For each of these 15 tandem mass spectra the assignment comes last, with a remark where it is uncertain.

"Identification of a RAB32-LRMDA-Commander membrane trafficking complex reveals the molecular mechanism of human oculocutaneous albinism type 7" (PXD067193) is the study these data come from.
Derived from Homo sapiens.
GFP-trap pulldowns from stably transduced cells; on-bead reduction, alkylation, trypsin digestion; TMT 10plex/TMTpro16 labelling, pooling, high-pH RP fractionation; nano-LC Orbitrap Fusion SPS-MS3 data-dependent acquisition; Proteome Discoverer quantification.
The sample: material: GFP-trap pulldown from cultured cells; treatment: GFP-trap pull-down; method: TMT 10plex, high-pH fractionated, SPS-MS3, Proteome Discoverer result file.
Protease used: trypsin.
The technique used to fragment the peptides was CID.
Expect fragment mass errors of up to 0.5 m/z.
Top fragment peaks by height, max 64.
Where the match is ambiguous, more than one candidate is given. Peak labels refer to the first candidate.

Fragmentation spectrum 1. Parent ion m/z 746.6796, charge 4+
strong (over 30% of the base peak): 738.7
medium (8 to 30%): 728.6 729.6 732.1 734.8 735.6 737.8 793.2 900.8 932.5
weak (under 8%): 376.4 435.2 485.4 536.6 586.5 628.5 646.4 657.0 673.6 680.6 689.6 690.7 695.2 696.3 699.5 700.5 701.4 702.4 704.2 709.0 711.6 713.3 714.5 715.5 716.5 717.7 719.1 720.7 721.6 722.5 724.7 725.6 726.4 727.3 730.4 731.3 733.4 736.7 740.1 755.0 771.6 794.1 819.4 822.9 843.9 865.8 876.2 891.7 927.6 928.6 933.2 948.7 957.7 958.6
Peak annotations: 376.4: y1 +K(tmt), 628.5: y3 +HD, 699.5: y4 +A, 793.2: y12^2, 900.8: y14^2 +NT, 958.6: b7
Best hit: (tmt)-EGQELTALLNTPHIQALLLAHDK(tmt) [0.90]
Calculated mass: 2982.6908 Da; Share of listed intensity explained: 8%; Bonds covered: 6 of 22; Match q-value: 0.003; Species: Homo sapiens; Neutral mass: 2982.689 Da; Residues whose order the peaks leave open: E1-A7, N10-T11, P12-L19, H21-D22

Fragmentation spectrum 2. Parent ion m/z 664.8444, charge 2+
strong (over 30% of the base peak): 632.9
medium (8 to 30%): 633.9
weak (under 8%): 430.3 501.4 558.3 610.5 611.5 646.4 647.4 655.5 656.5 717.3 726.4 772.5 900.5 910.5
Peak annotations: 655.5: b5, 726.4: b6 +A, 910.5: b8 +PS
Best hit: (tmt)-EAAGPAPSPM(ox)R [0.90]
Calculated mass: 1327.6757 Da; Share of listed intensity explained: 4%; Bonds covered: 3 of 10; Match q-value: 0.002; Species: Homo sapiens; Neutral mass: 1327.674 Da; Residues whose order the peaks leave open: E1-P5, P7-S8, P9-R11

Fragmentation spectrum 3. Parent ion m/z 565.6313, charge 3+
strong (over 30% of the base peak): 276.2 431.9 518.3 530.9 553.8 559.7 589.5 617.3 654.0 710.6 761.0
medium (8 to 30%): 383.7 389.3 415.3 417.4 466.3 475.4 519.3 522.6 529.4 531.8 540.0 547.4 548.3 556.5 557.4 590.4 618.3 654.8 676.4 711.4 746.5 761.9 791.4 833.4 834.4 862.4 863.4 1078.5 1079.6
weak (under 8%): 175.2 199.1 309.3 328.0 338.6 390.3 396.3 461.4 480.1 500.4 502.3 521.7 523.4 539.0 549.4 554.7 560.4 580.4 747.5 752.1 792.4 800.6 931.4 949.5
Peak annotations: 175.2: y1 +R, 276.2: y2 +T, 389.3: y3 +L, 518.3: y4 +E, 617.3: y5 +V, 309.3: y5^2, 746.5: y6 +E, 833.4: y7 +S, 417.4: y7^2, 529.4: b3 +(tmt)-ELG, 676.4: b4 +F, 791.4: b5 +D, 862.4: b6 +A, 431.9: b6^2, 949.5: b7 +S, 475.4: b7^2, 1078.5: b8 +E, 540.0: b8^2, 589.5: b9^2 +V, 654.0: b10^2 +E, 710.6: b11^2 +L, 761.0: b12^2 +T, 500.4: y4-18, 931.4: b7-18, 466.3: b7-18^2, 530.9: b8-18^2, 580.4: b9-18^2, 752.1: b12-18^2, 559.7: parent-18^3, 390.3: y3 iso1, 519.3: y4 iso1, 618.3: y5 iso1, 747.5: y6 iso1, 792.4: b5 iso1, 834.4: y7 iso1, 863.4: b6 iso1, 1079.6: b8 iso1
Best hit: (tmt)-ELGFDASEVELTR [0.99]
Calculated mass: 1693.8726 Da; Share of listed intensity explained: 79%; Bonds covered: 10 of 12; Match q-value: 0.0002; Species: Homo sapiens; Neutral mass: 1693.872 Da; Residues whose order the peaks leave open: E1-G3

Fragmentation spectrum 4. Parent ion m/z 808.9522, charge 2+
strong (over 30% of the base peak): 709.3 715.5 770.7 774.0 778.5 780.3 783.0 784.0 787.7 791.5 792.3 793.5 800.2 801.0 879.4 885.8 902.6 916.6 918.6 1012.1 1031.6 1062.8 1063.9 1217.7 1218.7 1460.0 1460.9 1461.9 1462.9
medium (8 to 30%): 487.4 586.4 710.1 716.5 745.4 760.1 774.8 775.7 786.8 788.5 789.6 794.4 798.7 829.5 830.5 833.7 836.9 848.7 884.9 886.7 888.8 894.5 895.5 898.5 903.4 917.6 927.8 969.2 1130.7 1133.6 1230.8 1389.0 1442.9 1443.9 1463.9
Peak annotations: 902.6: y7, 1031.6: y8 +E, 1130.7: y9 +V, 1217.7: y10 +S, 487.4: b3 +(tmt)-GIS, 586.4: b4 +V, 715.5: b5 +E, 829.5: b6 +N, 916.6: b7 +S, 1230.8: b9 +WQ, 1442.9: b11 +IV, 898.5: b7-18, 800.2: parent-18^2, 716.5: b5 iso1, 903.4: y7 iso1, 917.6: b7 iso1, 1218.7: y10 iso1, 1443.9: b11 iso1
Best hit: (tmt)-GISVENSWQIVR [0.99]
Calculated mass: 1615.8885 Da; Share of listed intensity explained: 26%; Bonds covered: 8 of 11; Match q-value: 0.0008; Species: Homo sapiens; Neutral mass: 1615.890 Da; Residues whose order the peaks leave open: G1-I2, W8-Q9, I10-V11

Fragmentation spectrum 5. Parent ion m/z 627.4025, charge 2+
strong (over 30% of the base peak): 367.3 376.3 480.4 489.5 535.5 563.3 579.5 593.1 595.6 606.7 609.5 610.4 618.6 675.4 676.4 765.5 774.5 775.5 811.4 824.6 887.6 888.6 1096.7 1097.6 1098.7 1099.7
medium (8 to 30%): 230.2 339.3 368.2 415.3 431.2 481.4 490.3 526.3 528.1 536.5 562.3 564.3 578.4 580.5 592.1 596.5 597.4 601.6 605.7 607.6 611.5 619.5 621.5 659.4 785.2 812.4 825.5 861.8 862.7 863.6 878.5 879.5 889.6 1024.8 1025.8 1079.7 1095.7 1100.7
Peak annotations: 376.3: y1 +K(tmt), 489.5: y2 +I, 675.4: y4 +GE, 774.5: y5 +V, 887.6: y6 +I, 367.3: b1 +(tmt)-H, 480.4: b2 +I, 579.5: b3 +V, 765.5: b5 +GE, 878.5: b6 +I, 339.3: a1, 618.6: parent-18^2, 368.2: b1 iso1, 481.4: b2 iso1, 490.3: y2 iso1, 580.5: b3 iso1, 775.5: y5 iso1, 888.6: y6 iso1
Best hit: (tmt)-HIVGEIK(tmt) [0.98]
Calculated mass: 1252.7909 Da; Share of listed intensity explained: 36%; Bonds covered: 5 of 6; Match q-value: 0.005; Species: Homo sapiens; Neutral mass: 1252.790 Da; Residues whose order the peaks leave open: G4-E5

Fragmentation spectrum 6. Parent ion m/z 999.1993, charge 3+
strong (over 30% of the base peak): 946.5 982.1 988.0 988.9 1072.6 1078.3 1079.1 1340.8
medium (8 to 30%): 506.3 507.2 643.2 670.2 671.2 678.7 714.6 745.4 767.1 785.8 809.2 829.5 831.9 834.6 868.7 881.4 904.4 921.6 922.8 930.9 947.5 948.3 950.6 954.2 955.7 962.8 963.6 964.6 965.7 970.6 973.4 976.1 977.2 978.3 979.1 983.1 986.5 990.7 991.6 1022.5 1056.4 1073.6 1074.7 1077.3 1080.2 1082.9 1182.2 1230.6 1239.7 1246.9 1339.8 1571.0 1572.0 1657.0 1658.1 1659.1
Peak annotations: 506.3: y4, 904.4: y8, 1072.6: y10 +PA, 1339.8: y13 +PGL, 946.5: b7, 785.8: b13^2, 1657.0: b14 +S, 962.8: b17^2 +PGL, 868.7: b15-18^2, 507.2: y4 iso1, 1073.6: y10 iso1, 1658.1: b14 iso1
Best hit: (tmt)-SPGSIFQPQLADVSPGLPAAQAQPSFR [0.90]
Calculated mass: 2994.5766 Da; Share of listed intensity explained: 20%; Bonds covered: 6 of 26; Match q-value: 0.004; Species: Homo sapiens; Neutral mass: 2994.576 Da; Residues whose order the peaks leave open: S1-Q7, P8-V13, P15-L17, P18-A19, A20-Q23, P24-R27

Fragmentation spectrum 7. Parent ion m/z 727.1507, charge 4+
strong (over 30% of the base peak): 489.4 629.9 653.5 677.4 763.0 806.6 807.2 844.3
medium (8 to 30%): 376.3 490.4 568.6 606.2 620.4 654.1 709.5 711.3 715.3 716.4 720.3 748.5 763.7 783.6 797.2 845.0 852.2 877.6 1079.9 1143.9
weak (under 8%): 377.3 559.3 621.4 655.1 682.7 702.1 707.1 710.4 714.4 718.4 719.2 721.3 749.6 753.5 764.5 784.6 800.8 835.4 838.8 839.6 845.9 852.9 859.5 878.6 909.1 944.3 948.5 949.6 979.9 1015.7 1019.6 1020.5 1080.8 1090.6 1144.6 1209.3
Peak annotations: 376.3: y1 +K(tmt), 489.4: y2 +L, 620.4: y3 +M, 748.5: y4 +Q, 877.6: y5 +E, 948.5: y6 +A, 1019.6: y7 +A, 1090.6: y8 +A, 702.1: b10^2, 783.6: b11^2 +Y, 852.2: b12^2 +H, 568.6: b12^3, 606.2: b13^3 +L, 944.3: b14^2 +A, 629.9: b14^3, 653.5: b15^3 +A, 677.4: b16^3 +A, 1079.9: b17^2 +E, 720.3: b17^3, 1143.9: b18^2 +Q, 763.0: b18^3, 1209.3: b19^2 +M, 806.6: b19^3, 844.3: b20^3 +L, 859.5: y5-18, 709.5: b4-18, 377.3: y1 iso1, 490.4: y2 iso1, 621.4: y3 iso1, 749.6: y4 iso1, 878.6: y5 iso1, 949.6: y6 iso1, 1020.5: y7 iso1
Best hit: (tmt)-RFPPATENFLYHLAAAEQMLK(tmt) [0.99]
Calculated mass: 2904.5726 Da; Share of listed intensity explained: 73%; Bonds covered: 11 of 20; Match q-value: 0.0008; Neutral mass: 2904.574 Da; Residues whose order the peaks leave open: R1-L10

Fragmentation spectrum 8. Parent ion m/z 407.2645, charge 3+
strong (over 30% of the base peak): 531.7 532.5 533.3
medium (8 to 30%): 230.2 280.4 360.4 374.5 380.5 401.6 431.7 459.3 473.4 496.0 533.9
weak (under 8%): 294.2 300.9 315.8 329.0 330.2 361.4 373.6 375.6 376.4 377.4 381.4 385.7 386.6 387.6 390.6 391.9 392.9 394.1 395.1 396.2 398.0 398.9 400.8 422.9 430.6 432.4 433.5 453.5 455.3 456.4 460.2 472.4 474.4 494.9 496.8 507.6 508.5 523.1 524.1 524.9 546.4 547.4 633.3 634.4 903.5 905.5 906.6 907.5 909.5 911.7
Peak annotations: 376.4: y1 +K(tmt), 473.4: y2 +P, 374.5: b5^2, 459.3: a3, 401.6: parent-18^3, 474.4: y2 iso1
Best hit: (tmt)-SLGFLPK(tmt) [0.45]; or (tmt)-SLGFIPK(tmt) [0.45]
The sequence fits with Ile and with Leu.
Neutral mass: 1218.772 Da

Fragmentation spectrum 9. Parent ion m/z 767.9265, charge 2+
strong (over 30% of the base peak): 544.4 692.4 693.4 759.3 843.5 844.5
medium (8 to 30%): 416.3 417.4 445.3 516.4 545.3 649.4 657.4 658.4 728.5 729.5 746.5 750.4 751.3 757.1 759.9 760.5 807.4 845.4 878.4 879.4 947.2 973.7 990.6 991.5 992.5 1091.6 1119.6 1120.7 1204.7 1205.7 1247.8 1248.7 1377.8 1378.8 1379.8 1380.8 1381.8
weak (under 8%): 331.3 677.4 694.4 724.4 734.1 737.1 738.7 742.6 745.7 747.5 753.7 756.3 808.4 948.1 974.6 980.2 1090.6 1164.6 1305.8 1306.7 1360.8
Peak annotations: 416.3: y3 +QLR, 545.3: y4 +E, 692.4: y5 +F, 807.4: y6 +D, 878.4: y7 +A, 991.5: y8 +L, 1090.6: y9 +V, 1204.7: y10 +N, 331.3: b1 +(tmt)-T, 445.3: b2 +N, 544.4: b3 +V, 657.4: b4 +L, 728.5: b5 +A, 843.5: b6 +D, 990.6: b7 +F, 1119.6: b8 +E, 1247.8: b9 +Q, 1360.8: b10 +L, 417.4: a2, 516.4: a3, 1091.6: a8, 759.3: parent-18^2, 658.4: b4 iso1, 693.4: y5 iso1, 729.5: b5 iso1, 808.4: y6 iso1, 844.5: b6 iso1, 879.4: y7 iso1, 992.5: y8 iso1, 1120.7: b8 iso1, 1248.7: b9 iso1
Best hit: (tmt)-TNVLADFEQLR [0.99]
Calculated mass: 1533.8354 Da; Share of listed intensity explained: 69%; Bonds covered: 10 of 10; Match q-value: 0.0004; Species: Homo sapiens; Neutral mass: 1533.838 Da; Residues whose order the peaks leave open: none

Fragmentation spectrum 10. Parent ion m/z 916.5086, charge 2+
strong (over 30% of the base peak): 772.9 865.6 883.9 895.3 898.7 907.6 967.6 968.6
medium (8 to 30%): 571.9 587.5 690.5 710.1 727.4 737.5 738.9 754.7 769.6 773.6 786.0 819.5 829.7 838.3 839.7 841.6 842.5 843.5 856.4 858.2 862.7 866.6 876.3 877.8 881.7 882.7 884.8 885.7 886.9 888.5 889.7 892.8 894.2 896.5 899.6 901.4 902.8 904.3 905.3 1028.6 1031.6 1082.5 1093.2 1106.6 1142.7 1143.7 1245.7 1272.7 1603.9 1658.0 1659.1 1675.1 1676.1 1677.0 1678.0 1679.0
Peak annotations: 690.5: y6, 967.6: y8 +YN, 1082.5: y9 +D, 1245.7: y10 +Y, 587.5: b1 +(tmt)-K(tmt), 865.6: b3 +YD, 1028.6: b4 +Y, 1142.7: b5 +N, 772.9: b9^2, 1658.0: b10 +I, 907.6: parent-18^2, 866.6: b3 iso1, 968.6: y8 iso1, 1143.7: b5 iso1, 1659.1: b10 iso1
Best hit: (tmt)-K(tmt)YDYNPSFAIR [0.99]
Calculated mass: 1831.0034 Da; Share of listed intensity explained: 36%; Bonds covered: 7 of 10; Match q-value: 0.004; Species: Homo sapiens; Neutral mass: 1831.003 Da; Residues whose order the peaks leave open: P6-A9

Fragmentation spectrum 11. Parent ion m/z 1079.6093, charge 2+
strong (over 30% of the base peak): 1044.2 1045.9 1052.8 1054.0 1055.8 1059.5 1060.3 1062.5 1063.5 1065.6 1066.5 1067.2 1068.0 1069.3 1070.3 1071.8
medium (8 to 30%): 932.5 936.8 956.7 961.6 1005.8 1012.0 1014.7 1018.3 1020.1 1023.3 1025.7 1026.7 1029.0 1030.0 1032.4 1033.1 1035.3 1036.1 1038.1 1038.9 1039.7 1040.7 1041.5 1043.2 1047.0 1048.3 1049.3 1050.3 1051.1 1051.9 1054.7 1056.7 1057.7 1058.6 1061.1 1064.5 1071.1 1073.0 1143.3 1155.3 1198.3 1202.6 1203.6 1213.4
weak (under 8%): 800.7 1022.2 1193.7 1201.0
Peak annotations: 961.6: y7, 1202.6: y9 +IQ, 956.7: b6, 1203.6: y9 iso1
Best hit: (tmt)-EELQNLIQSLEAANK(tmt) [0.50]
Neutral mass: 2157.204 Da

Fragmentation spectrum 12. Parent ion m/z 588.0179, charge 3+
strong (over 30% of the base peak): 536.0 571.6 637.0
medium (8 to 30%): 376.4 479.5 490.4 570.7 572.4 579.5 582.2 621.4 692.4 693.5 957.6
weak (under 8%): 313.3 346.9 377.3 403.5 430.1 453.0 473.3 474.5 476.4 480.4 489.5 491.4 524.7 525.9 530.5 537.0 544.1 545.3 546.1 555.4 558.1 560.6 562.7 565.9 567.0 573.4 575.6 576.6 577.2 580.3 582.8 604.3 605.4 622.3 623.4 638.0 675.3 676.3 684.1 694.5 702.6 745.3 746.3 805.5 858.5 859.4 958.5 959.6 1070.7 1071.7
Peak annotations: 376.4: y1 +K(tmt), 490.4: y2 +N, 621.4: y3 +M, 692.4: y4 +A, 805.5: y5 +I, 858.5: b6, 957.6: b7 +V, 479.5: b7^2, 536.0: b8^2 +I, 571.6: b9^2 +A, 637.0: b10^2 +M, 473.3: y2-17, 675.3: y4-17, 582.2: parent-18^3, 377.3: y1 iso1, 474.5: y2-17 iso1, 491.4: y2 iso1, 622.3: y3 iso1, 676.3: y4-17 iso1, 859.4: b6 iso1, 958.5: b7 iso1
Best hit: (tmt)-VMDGLLVIAMNK(tmt) [0.99]
Calculated mass: 1761.0298 Da; Share of listed intensity explained: 68%; Bonds covered: 6 of 11; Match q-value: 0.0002; Species: Homo sapiens; Neutral mass: 1761.032 Da; Residues whose order the peaks leave open: V1-L6

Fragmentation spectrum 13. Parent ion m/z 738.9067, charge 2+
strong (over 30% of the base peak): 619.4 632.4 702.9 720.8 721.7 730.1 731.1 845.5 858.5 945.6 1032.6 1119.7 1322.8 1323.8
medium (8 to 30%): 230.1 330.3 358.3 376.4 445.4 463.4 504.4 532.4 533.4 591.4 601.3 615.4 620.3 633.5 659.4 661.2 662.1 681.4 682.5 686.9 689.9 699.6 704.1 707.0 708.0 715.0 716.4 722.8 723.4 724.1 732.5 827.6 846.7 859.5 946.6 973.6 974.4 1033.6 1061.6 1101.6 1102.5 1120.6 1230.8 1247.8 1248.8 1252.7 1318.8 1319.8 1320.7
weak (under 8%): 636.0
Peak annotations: 376.4: y1 +K(tmt), 632.4: y3 +QQ, 858.5: y5 +PE, 945.6: y6 +S, 1032.6: y7 +S, 1119.7: y8 +S, 358.3: b1 +(tmt)-Q, 445.4: b2 +S, 532.4: b3 +S, 619.4: b4 +S, 716.4: b5 +P, 845.5: b6 +E, 973.6: b7 +Q, 1101.6: b8 +Q, 615.4: y3-17, 330.3: a1, 591.4: a4, 504.4: y2 or a3, 730.1: parent-18^2, 620.3: b4 iso1, 633.5: y3 iso1, 846.7: b6 iso1, 859.5: y5 iso1, 974.4: b7 iso1, 1033.6: y7 iso1, 1102.5: b8 iso1, 1120.6: y8 iso1
Best hit: (tmt)-QSSSPEQQK(tmt) [0.99]
Calculated mass: 1475.7986 Da; Share of listed intensity explained: 54%; Bonds covered: 8 of 8; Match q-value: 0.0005; Species: Homo sapiens; Neutral mass: 1475.799 Da; Residues whose order the peaks leave open: none

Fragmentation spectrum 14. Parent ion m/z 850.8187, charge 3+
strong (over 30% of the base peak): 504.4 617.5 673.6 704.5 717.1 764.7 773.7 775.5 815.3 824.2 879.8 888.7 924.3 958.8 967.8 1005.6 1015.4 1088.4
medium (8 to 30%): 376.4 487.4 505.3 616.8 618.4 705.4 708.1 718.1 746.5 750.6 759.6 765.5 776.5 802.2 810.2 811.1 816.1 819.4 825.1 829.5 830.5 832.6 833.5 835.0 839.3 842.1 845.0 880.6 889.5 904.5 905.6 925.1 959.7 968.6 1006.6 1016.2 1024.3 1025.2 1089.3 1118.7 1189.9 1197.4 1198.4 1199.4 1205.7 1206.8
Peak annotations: 376.4: y1 +K(tmt), 504.4: y2 +Q, 617.5: y3 +L, 704.5: y4 +S, 775.5: y5 +A, 904.5: y6 +E, 1005.6: y7 +T, 1118.7: y8 +L, 1205.7: y9 +S, 616.8: b6^2, 673.6: b7^2 +L, 717.1: b8^2 +S, 773.7: b9^2 +L, 824.2: b10^2 +T, 888.7: b11^2 +E, 924.3: b12^2 +A, 967.8: b13^2 +S, 1024.3: b14^2 +L, 1088.4: b15^2 +Q, 487.4: y2-17, 830.5: b3-17, 764.7: b9-18^2, 845.0: parent-18^3, 505.3: y2 iso1, 618.4: y3 iso1, 705.4: y4 iso1, 776.5: y5 iso1, 905.6: y6 iso1, 1006.6: y7 iso1, 1206.8: y9 iso1
Best hit: (tmt)-MK(tmt)EQQELSLTEASLQK(tmt) [0.99]
Calculated mass: 2549.4343 Da; Share of listed intensity explained: 62%; Bonds covered: 10 of 15; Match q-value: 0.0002; Species: Homo sapiens; Neutral mass: 2549.434 Da; Residues whose order the peaks leave open: M1-E6

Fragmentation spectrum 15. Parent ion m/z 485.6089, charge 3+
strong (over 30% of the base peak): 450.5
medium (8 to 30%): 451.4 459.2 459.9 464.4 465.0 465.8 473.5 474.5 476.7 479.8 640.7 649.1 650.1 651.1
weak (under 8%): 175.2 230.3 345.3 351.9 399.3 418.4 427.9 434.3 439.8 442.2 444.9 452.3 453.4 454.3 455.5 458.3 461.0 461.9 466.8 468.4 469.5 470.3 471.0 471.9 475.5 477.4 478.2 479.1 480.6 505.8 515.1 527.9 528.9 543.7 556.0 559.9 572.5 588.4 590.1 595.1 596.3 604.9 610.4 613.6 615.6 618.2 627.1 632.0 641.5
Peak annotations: 175.2: y1 +R, 399.3: y3 +SH, 345.3: b1 +(tmt)-D, 464.4: b5^2, 640.7: b8^2 +ESH, 479.8: parent-18^3
Best hit: (tmt)-DK(tmt)PGAESHR [0.90]
Calculated mass: 1453.8043 Da; Share of listed intensity explained: 9%; Bonds covered: 4 of 8; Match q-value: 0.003; Species: Homo sapiens; Neutral mass: 1453.805 Da; Residues whose order the peaks leave open: K2-A5, S7-H8